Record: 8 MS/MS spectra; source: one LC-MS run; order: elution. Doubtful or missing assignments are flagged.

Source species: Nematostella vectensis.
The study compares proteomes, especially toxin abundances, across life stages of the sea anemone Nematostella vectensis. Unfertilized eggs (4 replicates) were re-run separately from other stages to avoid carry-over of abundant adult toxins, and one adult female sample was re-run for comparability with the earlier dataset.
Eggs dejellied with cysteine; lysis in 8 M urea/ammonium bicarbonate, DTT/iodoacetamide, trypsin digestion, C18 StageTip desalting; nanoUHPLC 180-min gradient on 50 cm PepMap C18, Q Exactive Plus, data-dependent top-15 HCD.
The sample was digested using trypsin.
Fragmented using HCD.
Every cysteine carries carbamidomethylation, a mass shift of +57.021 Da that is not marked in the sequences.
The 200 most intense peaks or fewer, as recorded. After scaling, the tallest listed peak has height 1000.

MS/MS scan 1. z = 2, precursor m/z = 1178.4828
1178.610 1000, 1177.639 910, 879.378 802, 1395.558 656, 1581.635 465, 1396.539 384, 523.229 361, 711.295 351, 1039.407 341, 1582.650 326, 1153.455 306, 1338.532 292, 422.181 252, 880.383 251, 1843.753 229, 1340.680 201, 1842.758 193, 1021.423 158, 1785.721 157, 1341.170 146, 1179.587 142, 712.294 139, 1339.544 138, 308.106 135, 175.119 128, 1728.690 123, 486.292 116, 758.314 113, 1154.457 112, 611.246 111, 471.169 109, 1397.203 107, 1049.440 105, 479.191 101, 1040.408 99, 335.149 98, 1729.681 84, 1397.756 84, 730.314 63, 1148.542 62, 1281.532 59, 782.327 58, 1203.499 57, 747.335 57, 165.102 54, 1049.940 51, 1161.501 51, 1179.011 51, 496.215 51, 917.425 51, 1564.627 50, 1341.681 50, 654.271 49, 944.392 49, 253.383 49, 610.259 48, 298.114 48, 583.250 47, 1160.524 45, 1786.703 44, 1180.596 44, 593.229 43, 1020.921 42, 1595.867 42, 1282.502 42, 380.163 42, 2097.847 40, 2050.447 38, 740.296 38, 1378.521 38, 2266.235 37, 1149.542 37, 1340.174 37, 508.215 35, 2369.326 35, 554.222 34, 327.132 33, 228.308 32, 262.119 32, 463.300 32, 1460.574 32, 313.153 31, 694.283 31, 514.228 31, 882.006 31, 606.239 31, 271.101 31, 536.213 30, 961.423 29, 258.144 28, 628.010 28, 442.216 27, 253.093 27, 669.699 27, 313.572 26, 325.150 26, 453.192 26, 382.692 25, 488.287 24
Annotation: none
ID: no peptide assigned
Precursor neutral mass: 2354.951 Da

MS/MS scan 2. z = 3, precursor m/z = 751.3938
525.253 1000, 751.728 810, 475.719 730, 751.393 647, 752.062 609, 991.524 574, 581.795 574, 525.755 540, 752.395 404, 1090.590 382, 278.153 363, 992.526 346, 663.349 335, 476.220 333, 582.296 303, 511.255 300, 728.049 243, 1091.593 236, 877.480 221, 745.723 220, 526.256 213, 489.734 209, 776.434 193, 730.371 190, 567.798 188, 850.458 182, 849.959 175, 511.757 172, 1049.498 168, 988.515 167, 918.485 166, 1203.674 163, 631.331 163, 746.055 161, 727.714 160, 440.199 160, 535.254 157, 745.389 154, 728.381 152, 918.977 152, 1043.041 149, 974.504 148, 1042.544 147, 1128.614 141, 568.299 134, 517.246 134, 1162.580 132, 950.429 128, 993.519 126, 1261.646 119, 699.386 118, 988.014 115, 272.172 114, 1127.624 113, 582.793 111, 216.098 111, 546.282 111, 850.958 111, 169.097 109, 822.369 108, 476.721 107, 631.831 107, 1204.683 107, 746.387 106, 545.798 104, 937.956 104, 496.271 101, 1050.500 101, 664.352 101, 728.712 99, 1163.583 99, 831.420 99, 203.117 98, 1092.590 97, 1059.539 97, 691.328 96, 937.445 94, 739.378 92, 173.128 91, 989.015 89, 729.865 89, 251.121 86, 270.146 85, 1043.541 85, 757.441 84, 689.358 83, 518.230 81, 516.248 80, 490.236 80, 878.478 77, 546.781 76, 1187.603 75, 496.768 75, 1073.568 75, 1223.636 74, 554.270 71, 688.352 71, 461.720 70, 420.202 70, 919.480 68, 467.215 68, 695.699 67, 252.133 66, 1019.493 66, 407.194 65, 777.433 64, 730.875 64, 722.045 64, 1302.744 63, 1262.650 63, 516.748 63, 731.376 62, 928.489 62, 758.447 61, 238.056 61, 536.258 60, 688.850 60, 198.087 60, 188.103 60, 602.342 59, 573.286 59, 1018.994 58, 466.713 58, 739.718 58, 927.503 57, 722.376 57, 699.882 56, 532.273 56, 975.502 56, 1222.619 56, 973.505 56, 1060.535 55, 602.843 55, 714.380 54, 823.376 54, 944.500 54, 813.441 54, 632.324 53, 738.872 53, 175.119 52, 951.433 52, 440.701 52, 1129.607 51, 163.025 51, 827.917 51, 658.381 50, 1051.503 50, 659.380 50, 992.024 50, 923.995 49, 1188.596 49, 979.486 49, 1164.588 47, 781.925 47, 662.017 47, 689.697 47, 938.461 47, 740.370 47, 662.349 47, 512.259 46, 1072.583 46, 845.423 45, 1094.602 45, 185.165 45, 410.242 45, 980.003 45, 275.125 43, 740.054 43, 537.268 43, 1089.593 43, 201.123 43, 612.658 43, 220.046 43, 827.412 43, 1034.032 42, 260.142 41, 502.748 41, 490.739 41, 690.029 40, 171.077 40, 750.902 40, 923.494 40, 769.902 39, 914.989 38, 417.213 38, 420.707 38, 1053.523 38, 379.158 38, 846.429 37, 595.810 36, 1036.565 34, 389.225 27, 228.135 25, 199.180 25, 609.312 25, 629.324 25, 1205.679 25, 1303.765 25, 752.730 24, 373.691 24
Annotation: y2 +MK 278.153, y3 +E 407.194, y4 +Q 535.254, y6 +VK[+14.0157] 776.434, y7 +T 877.480, y8 +N 991.524, y9 +V 1090.590, y9(2+) 545.798, y10 +L 1203.674, y10(2+) 602.342, y11 +V 1302.744, y14(2+) +HMQ 849.959, y15(2+) +H 918.485, y17(2+) +TF 1042.544, y18(3+) +P 727.714, b2 +AP 169.097, b3 +T 270.146, b4 +F 417.213, b5 +H 554.270, b6 +H 691.328, b7 +M 822.369, b8 +Q 950.429, b8(2+) 475.719, b9 +V 1049.498, b9(2+) 525.253, b10 +L 1162.580, b10(2+) 581.795, b11 +V 1261.646, b11(2+) 631.331, b12(2+) +N 688.352, b13(2+) +T 738.872, b16(2+) +VK[+14.0157]Q 923.494, b17(2+) +E 988.014, y2-18 260.142, y4-18 517.246, y4-17 518.230, y8-18 973.505, y8-17 974.504, y9-18 1072.583, y9-17 1073.568, y17-17(2+) 1034.032, b3-18 252.133, b8-18(2+) 466.713, b9-18(2+) 516.248, b10-17(2+) 573.286, b13-18(2+) 729.865, p-18(3+) 745.389, p(3+) 751.393, int TV-28 173.128, int NT-28 188.103, int NT-18 198.087, int TV 201.123, int NT 216.098, int QV 228.135, int HH 275.125, b8-18(2+)+i 467.215, b8(2+)+i 476.220, b8(2+)+2i 476.721, b9-18(2+)+i 516.748, b9(2+)+i 525.755, b9(2+)+2i 526.256, y4+i 536.258, b10(2+)+i 582.296, b10(2+)+2i 582.793, y10(2+)+i 602.843, b11(2+)+i 631.831, b12(2+)+i 688.850, y18(3+)+i 728.049, y18(3+)+2i 728.381, y18(3+)+3i 728.712, b13(2+)+i 739.378, p-18(3+)+i 745.723, p-18(3+)+2i 746.055, p-18(3+)+3i 746.387, p(3+)+i 751.728, p(3+)+2i 752.062, p(3+)+3i 752.395, y6+i 777.433, b7+i 823.376, y14(2+)+i 850.458, y14(2+)+2i 850.958, y7+i 878.478, b16(2+)+i 923.995, b8+i 951.433, y8-17+i 975.502, b17(2+)+i 988.515, b17(2+)+2i 989.015, y8+i 992.526, y17(2+)+i 1043.041, y17(2+)+2i 1043.541, b9+i 1050.500, b9+2i 1051.503, y9+i 1091.593, y9+2i 1092.590, b10+i 1163.583, b10+2i 1164.588, y10+i 1204.683, y10+2i 1205.679, b11+i 1262.650
ID: APTFHHMQVLVNTVK[+14.0157]QEMK
Match confidence: 0.45
Precursor neutral mass: 2251.160 Da

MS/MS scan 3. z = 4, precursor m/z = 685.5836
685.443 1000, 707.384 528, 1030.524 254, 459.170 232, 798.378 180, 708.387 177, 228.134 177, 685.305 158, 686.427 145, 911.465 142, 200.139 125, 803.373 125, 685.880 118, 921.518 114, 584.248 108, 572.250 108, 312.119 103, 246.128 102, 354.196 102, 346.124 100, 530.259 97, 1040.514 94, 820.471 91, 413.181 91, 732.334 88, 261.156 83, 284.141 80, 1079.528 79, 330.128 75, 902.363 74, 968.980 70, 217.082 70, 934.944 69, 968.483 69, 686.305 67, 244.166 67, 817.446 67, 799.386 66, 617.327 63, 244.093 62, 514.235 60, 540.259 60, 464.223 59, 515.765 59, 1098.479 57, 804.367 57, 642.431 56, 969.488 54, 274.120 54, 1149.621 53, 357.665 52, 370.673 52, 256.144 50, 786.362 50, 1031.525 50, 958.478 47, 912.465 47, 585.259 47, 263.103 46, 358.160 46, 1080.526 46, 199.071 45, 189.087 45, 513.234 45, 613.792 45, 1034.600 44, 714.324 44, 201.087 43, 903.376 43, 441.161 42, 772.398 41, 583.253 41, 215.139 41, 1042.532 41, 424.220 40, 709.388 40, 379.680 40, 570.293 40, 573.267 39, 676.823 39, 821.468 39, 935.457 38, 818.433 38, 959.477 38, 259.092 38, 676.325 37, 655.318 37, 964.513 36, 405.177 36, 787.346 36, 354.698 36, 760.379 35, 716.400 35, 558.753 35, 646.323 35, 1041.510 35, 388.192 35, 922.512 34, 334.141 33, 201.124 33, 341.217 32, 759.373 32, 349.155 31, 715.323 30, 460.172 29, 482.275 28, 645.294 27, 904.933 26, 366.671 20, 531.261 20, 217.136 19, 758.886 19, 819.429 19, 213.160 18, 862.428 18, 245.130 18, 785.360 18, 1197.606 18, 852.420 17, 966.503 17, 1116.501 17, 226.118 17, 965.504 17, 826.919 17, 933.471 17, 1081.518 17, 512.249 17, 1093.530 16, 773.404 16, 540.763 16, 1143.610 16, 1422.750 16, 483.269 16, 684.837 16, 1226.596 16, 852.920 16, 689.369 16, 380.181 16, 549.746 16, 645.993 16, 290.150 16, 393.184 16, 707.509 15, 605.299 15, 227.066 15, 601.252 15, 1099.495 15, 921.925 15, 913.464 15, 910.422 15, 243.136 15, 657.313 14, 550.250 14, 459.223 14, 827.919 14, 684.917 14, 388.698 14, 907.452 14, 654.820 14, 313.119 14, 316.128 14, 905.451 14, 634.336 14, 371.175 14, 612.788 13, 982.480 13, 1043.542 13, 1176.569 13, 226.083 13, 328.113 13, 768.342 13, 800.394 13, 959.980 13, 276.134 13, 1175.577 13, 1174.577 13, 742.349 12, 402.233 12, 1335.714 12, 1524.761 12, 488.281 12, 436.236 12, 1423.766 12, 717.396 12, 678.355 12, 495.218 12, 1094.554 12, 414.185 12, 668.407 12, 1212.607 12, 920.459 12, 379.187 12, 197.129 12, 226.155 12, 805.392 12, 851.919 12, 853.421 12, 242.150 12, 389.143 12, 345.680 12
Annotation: y2 +PK 244.166, y4 +TH 482.275, y6 +PQ 707.384, y6(2+) 354.196, y7 +L 820.471, y8 +T 921.518, y9 +L 1034.600, y10 +D 1149.621, y11 +W 1335.714, y12 +S 1422.750, y14(2+) +ET 826.919, y16(2+) +PW 968.483, y16(3+) 645.993, b2 +CI 274.120, b6 732.334, b6(2+) 366.671, b7 +A 803.373, y2-18 226.155, y6-18 689.369, y6-17(2+) 345.680, b4-17 514.235, b6-18 714.324, b6-18(2+) 357.665, b6-17(2+) 358.160, b7-18 785.360, b7-18(2+) 393.184, a2 246.128, int SWD 389.143, int PWE 413.181, int KENS 459.223, int PQTH 464.223, int PWETSW 787.346, y6(2+)+i 354.698, int PWE+i 414.185, y16(3+)+i 646.323, y6+i 708.387, y6+2i 709.388, b6-18+i 715.323, b7-18+i 786.362, y7+i 821.468, y16(2+)+i 968.980, y16(2+)+2i 969.488
ID: CIKENSAPWETSWDLTLPQTHPK selected as M+1
Match confidence: 0.99
PTMs: only the fixed ones
Calculated mass: 2737.3170 Da
Bond coverage: 13 of 22
Protein match: Phosphoglucomutase-2 (NEMVEDRAFT_v1g163252, A7RVP4)
Precursor neutral mass: 2738.305 Da (M+1 peak)

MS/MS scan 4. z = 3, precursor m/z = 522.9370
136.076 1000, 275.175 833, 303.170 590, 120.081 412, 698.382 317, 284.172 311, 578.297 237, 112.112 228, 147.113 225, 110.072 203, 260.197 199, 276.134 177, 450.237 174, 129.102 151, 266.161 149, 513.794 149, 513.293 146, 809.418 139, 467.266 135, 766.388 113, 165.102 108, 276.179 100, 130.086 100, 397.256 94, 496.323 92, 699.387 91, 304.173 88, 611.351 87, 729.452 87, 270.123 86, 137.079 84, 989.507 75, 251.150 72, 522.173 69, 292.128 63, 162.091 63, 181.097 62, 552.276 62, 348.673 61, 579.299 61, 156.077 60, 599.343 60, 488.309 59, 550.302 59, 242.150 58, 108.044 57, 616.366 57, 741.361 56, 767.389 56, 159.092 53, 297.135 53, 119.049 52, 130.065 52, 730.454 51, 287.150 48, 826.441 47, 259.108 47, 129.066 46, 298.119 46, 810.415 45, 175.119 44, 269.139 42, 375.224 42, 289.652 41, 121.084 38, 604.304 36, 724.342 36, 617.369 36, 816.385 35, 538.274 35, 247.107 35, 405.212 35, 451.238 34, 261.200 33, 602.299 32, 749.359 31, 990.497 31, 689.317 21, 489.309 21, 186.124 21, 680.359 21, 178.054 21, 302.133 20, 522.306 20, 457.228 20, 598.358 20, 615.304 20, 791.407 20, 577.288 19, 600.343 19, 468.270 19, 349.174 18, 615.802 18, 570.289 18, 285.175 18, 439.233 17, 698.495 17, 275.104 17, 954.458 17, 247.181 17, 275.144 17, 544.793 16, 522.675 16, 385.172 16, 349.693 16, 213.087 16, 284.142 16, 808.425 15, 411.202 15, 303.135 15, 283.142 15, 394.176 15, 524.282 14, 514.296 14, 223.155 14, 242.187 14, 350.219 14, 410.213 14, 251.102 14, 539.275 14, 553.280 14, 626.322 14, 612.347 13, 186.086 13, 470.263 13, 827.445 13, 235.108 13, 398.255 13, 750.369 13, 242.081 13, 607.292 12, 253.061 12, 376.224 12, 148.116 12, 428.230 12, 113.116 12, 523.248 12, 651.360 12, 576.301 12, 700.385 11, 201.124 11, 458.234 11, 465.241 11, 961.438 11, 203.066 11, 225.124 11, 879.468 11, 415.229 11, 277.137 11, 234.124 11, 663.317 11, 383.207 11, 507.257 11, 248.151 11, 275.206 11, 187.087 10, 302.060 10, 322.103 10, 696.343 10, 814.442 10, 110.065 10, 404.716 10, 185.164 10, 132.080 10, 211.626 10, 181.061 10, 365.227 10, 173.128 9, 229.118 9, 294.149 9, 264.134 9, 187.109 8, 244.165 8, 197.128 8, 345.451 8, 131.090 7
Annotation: y1 +K 147.113, y2 +H 284.172, y3 +I 397.256, y4 +V 496.323, y5 +D 611.351, y6 +S 698.382, y6(2+) 349.693, y7 +Q 826.441, y8 +Y 989.507, b2 +[+26.0157]-YI 303.170, b3 +F 450.237, b4 +Q 578.297, b5 +Y 741.361, y1-18 129.102, y1-17 130.086, y2-18 266.161, y7-18 808.425, y7-17 809.418, y7-18(2+) 404.716, y7-17(2+) 405.212, y11-18(2+) 680.359, a1 162.091, a2 275.175, a4 550.302, int SD 203.066, int IH-28 223.155, int IH 251.150, int QY-28 264.134, int FQ 276.134, int QY 292.128, int SDV 302.133, int VIH 350.219, imm(H) 110.072, imm(F) 120.081, imm(Y) 136.076, imm(F)+i 121.084, y1-17+i 131.090, imm(Y)+i 137.079, y1+i 148.116, a2+i 276.179, int FQ+i 277.137, y2+i 285.175, b2+i 304.173, b3+i 451.238, b4+i 579.299, y6+i 699.387, y6+2i 700.385, y7-17+i 810.415, y7+i 827.445
ID: [+26.0157]-YIFQYQSDVIHK
Match confidence: 0.90
PTMs: an acetaldehyde adduct on the N-terminus
Calculated mass: 1565.7878 Da
Bond coverage: 10 of 11
Protein match: Vitellogenin (NEMVEDRAFT_v1g205229, A7S177)
Precursor neutral mass: 1565.789 Da

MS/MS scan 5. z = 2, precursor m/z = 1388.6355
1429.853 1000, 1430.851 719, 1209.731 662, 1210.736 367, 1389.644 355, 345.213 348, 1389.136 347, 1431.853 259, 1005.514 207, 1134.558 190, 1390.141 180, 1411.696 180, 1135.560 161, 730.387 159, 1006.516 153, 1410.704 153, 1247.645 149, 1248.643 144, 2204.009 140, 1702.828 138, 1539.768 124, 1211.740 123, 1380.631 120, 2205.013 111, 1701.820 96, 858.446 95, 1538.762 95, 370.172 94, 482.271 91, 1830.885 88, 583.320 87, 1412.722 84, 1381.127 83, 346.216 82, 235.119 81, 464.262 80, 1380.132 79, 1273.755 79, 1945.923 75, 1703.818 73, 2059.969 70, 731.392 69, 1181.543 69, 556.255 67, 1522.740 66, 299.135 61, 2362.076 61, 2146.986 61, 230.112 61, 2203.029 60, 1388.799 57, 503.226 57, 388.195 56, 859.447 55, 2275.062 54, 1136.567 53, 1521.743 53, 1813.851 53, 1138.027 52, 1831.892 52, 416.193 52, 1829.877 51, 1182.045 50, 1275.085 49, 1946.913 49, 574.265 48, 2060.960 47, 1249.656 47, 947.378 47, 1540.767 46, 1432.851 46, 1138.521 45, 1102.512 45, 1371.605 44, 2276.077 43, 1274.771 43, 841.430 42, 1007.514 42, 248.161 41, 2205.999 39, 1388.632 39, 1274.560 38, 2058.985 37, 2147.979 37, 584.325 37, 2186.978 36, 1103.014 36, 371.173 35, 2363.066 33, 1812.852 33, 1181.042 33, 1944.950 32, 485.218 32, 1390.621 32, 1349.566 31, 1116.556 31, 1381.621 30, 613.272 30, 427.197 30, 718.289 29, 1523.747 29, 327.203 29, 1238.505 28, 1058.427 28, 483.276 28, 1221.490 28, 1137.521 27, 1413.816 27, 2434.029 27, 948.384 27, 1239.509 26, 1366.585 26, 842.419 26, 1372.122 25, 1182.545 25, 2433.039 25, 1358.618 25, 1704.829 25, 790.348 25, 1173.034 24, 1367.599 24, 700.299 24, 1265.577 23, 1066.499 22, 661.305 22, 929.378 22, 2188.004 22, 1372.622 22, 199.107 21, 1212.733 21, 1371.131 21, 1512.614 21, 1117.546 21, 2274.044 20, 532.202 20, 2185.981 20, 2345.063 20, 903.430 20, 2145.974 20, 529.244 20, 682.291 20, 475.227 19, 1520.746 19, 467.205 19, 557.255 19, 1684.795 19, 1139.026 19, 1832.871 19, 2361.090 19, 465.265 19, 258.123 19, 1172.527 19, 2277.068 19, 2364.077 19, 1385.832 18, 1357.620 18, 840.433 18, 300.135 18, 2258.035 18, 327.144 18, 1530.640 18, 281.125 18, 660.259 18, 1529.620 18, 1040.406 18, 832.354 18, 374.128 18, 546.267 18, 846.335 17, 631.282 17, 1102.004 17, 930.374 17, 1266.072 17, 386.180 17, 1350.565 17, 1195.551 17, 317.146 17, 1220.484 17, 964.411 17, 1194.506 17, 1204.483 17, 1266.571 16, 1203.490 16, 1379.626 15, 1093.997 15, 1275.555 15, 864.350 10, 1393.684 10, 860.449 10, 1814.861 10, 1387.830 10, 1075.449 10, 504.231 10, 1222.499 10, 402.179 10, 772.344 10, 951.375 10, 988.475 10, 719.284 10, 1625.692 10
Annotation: none
ID: not identified
Precursor neutral mass: 2775.256 Da

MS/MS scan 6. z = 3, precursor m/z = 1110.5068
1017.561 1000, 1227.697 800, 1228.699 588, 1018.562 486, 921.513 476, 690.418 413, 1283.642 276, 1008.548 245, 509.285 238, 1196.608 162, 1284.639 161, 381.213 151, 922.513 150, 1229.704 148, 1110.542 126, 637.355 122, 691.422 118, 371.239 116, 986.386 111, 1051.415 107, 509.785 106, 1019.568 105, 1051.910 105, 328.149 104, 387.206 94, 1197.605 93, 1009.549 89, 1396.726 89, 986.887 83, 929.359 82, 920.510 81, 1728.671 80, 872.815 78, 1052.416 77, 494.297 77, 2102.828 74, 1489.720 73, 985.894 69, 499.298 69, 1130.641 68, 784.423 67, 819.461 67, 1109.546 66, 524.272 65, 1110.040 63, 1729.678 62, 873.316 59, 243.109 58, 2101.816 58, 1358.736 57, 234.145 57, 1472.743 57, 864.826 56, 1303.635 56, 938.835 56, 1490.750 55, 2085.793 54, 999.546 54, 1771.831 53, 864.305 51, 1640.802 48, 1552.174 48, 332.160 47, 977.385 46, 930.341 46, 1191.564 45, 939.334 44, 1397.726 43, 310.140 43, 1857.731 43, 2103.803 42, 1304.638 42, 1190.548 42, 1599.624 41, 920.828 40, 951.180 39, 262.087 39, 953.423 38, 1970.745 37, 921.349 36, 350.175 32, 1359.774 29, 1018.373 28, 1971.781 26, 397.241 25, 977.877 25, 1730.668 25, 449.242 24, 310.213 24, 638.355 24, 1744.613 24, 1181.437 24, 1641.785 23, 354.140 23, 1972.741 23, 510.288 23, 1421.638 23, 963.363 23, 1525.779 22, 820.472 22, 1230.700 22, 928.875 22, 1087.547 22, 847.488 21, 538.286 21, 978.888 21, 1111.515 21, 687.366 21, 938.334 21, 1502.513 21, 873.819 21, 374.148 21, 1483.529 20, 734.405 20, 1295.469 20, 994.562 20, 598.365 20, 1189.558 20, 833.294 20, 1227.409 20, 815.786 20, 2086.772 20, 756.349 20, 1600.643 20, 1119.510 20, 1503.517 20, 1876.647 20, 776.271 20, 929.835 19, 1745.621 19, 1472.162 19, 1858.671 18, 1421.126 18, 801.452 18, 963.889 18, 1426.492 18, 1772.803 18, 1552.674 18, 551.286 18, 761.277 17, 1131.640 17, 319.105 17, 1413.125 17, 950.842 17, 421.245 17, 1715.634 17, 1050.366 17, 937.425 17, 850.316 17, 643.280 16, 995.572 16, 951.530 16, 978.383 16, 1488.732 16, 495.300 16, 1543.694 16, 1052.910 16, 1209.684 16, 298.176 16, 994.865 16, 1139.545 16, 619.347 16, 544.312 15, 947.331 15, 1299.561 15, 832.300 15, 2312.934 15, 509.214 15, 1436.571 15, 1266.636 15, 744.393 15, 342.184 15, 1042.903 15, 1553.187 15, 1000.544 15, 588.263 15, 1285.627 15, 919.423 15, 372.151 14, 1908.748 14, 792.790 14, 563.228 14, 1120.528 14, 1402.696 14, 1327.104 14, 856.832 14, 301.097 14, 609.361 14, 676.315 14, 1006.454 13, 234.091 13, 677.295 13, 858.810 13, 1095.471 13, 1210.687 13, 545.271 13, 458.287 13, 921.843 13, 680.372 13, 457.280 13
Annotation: y2 +SK 234.145, y3 +F 381.213, y4 +I 494.297, y6 +PV 690.418, y7 +E 819.461, y8 +T 920.510, y9 +P 1017.561, y9(2+) 509.285, y10 +I 1130.641, y11 +P 1227.697, y12 +M 1358.736, y22(2+) 1327.104, y24(2+) +GM 1421.126, b3 +IIC 387.206, b5 +TG 545.271, b6 +M 676.315, b8 +NY 953.423, b12 1436.571, b13 +Y 1599.624, b14 +E 1728.671, b15(2+) +Q 928.875, b16(2+) +N 985.894, b17 +M 2101.816, b17(2+) 1051.415, y7-18 801.452, y9-18 999.546, y11-18 1209.684, b9-18 1006.454, b16-17(2+) 977.385, b17-17(2+) 1042.903, int CT-28 234.091, int QN 243.109, int CT 262.087, int CTG-18 301.097, int PTE-18 310.140, int PVI 310.213, int CTG 319.105, int PTE 328.149, int MPI 342.184, int EQN-18 354.140, int EQN 372.151, int QNM 374.148, int PVIF 457.280, int PTEPV 524.272, int PIPTE 538.286, int PVIFS 544.312, int PTEPVI 637.355, y4+i 495.300, y9(2+)+i 509.785, y9(2+)+2i 510.288, int PTEPVI+i 638.355, y6+i 691.422, y8+i 921.513, y8+2i 922.513, y9-18+i 1000.544, y9+i 1018.562, y9+2i 1019.568, b17(2+)+i 1051.910, b17(2+)+2i 1052.416, b17(2+)+3i 1052.910, y10+i 1131.640, y11-18+i 1210.687, y11+i 1228.699, y11+2i 1229.704, y11+3i 1230.700, y24(2+)+i 1421.638, b14+i 1729.678, b14+2i 1730.668, b17+i 2102.828
ID: IICTGMNYADHCYEQNMPIPTEPVIFSK selected as M+1
Match confidence: 0.70
Close rivals: IICTGMNYADHCYEQ[+0.9840]NMPIPTEPVIFSK (0.10); IICTGMNYADHCYEQN[+0.9840]MPIPTEPVIFSK (0.05)
Protein match: Fumarylacetoacetase-like C-terminal domain-containing protein (NEMVEDRAFT_v1g245160, A7SGM7)
Precursor neutral mass: 3328.499 Da (M+1 peak)

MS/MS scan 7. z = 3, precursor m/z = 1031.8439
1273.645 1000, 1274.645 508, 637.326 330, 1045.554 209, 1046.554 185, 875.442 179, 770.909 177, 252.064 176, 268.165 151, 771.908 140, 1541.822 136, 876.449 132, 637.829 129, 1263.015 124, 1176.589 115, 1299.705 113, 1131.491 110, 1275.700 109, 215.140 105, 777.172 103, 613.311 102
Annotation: y8 875.442, y10 +GI 1045.554, y11 +M 1176.589, y12 +P 1273.645, y12(2+) 637.326, y15(2+) +PGL 770.909, int TL 215.140, int LPG 268.165, y12(2+)+i 637.829, y8+i 876.449, y10+i 1046.554, y12+i 1274.645
ID: MEDTLWQGLTDM[+15.9949]LPGLPMGITAENLAEK selected as M+3
Match confidence: 0.35
Close rivals: M[+15.9949]EDTLWQGLTDMLPGLPMGITAENLAEK selected as M+3 (0.20)
These differ only in where the modification sits.
Precursor neutral mass: 3092.510 Da (M+3 peak)

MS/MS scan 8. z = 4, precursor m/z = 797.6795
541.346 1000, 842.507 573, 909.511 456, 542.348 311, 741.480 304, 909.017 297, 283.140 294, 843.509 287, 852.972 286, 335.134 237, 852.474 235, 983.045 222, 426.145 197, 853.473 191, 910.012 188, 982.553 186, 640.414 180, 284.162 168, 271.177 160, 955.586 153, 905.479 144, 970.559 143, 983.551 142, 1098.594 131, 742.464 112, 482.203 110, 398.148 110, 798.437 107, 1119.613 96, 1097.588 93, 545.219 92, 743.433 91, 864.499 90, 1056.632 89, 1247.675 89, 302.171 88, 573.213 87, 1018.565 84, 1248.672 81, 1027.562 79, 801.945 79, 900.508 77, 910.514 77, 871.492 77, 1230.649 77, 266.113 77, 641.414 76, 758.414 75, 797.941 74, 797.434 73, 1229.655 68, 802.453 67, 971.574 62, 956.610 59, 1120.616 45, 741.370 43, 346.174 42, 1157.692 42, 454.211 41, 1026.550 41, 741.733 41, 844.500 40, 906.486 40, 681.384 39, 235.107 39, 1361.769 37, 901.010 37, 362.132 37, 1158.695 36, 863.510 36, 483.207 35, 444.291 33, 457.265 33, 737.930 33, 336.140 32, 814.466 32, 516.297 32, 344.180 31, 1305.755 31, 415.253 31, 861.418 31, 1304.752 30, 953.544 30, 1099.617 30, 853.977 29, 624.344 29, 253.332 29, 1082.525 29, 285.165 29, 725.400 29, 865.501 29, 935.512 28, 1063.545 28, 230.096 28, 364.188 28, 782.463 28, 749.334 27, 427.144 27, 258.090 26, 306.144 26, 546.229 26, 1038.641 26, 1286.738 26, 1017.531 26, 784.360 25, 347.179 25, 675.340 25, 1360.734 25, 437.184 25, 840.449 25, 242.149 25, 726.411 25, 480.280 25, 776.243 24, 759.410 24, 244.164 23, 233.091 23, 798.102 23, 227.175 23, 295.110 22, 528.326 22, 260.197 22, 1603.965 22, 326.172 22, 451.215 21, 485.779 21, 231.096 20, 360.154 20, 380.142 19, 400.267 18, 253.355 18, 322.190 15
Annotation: y4 444.291, y5 +P 541.346, y5(2+) 271.177, y6 +V 640.414, y8 +TT 842.507, y9 +L 955.586, y10 +T 1056.632, y11 +T 1157.692, y12 +F 1304.752, y19(2+) 1027.562, b3 +STL 302.171, b4 +L 415.253, b5 +T 516.297, b7 +NL 743.433, b8 +A 814.466, b9 +G 871.492, b10 +V 970.559, y10-18 1038.641, y12-18 1286.738, b3-18 284.162, b10-17 953.544, int LAG 242.149, int AAY 306.144, int YSE-18 362.132, int YSE 380.142, b3-18+i 285.165, y5+i 542.348, y6+i 641.414, y8+i 843.509, y11+i 1158.695, y12+i 1305.755
ID: STLLTNLAGVYSEVAAYEFTTLTTVPGVIR selected as M+1
Match confidence: 0.99
PTMs: none
Calculated mass: 3185.6860 Da
Bond coverage: 16 of 29
Protein match: Developmentally-regulated GTP-binding protein 1 (NEMVEDRAFT_v1g208563, A7S8U7)
Precursor neutral mass: 3186.689 Da (M+1 peak)